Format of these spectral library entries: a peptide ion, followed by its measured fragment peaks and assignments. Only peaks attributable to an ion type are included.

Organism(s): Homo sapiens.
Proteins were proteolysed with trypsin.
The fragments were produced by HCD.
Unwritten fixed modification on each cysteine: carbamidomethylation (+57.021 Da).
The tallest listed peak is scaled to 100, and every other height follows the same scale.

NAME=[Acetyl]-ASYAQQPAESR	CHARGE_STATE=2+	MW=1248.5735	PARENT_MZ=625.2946
mass,rel_int,label
136.076,43,Y immonium
158.093,6,y1-NH3
173.092,15,a2
175.119,37,y1
183.076,37,b2-H2O
201.087,15,b2
207.112,11,int(YA-CO)
223.107,6,int(SY-CO)
235.107,14,int(YA)
251.103,6,int(SY)
262.151,20,y2
346.139,28,b3-H2O
364.150,15,b3
435.188,6,b4
542.255,12,y5-NH3
559.282,100,y5
669.329,9,y6-H2O
670.315,15,y6-NH3
687.341,36,y6
797.389,9,y7-H2O
798.372,13,y7-NH3
815.399,44,y7
869.412,8,y8-NH3
886.436,62,y8
1049.500,31,y9
1136.533,7,y10
Est. probability: 0.99